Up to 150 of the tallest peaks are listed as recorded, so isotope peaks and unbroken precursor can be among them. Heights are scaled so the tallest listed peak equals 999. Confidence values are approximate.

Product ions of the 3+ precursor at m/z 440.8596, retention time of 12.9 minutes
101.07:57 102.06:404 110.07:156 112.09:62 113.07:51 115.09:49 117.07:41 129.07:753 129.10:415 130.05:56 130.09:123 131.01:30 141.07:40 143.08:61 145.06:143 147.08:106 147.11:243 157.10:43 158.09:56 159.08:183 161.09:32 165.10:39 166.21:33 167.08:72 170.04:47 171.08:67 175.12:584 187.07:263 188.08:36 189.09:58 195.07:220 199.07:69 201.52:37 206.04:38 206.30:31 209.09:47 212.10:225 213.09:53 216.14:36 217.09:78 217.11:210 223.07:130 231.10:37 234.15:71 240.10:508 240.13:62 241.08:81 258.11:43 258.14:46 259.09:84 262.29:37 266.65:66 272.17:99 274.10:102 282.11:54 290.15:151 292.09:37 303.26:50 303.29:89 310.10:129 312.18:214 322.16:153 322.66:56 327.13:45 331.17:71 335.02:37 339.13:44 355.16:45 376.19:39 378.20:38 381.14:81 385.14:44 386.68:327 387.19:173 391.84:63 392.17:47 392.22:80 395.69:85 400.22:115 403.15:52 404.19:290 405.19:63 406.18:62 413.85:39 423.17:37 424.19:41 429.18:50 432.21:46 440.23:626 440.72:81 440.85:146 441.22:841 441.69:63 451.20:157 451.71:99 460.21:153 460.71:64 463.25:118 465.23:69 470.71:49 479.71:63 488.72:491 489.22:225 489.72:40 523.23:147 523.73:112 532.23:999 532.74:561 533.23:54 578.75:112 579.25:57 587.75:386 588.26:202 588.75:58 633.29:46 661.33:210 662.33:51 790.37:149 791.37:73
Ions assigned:
y(1) +R: 175.12
y(2) +D: 290.15
y(3) +N: 404.19
y(4)++ +K: 266.65
y(5) +E: 661.33
y(5)++: 331.17
y(6) +E: 790.37
y(6)++: 395.69
y(7)++ +E: 460.21
y(8)++ +G: 488.72
b(2) +EQ: 258.11
y(1)-NH3: 158.09
y(5)-H2O++: 322.16
y(6)-H2O++: 386.68
y(7)-H2O++: 451.20
y(8)-H2O++: 479.71
y(9)-H2O++: 523.23
y(10)-NH3++: 587.75
b(2)-H2O: 240.10
b(2)-NH3: 241.08
b(3)-H2O: 327.13
b(4)-NH3: 385.14
a(1): 102.06
int. SG-CO: 117.07
int. SG: 145.06
int. GE-CO: 159.08
int. GE: 187.07
int. EE-CO: 231.10
int. EE: 259.09
int. SGE: 274.10
int. EEK: 387.19
int. SGEE: 403.15
immonium Q: 101.07
immonium R-NH3: 112.09
int. GE isotope: 188.08
y(5)-H2O++ isotope: 322.66
y(3) isotope: 405.19
y(7)-H2O++ isotope: 451.71
y(7)++ isotope: 460.71
y(8)++ isotope: 489.22
y(8)++ 2nd isotope: 489.72
y(10)-NH3++ isotope: 588.26
y(10)-NH3++ 2nd isotope: 588.75
y(5) isotope: 662.33
y(6) isotope: 791.37
Ranking:
1) EQSGEEEKNDR (99%)
Monoisotopic mass: 1319.5590 Da
Source protein: Sodium channel protein type 2 subunit alpha (SCN2A, Q99250)
Organism: Homo sapiens
Observed mass: 1319.557 Da
Order not fixed by the main ion series: E1-Q2

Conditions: Derived from Homo sapiens. Conditions of this sample: material: brain tissue; clinical group: idiopathic Parkinson's disease. The proteins had been digested by trypsin. Acquisition: HCD on Q Exactive HF.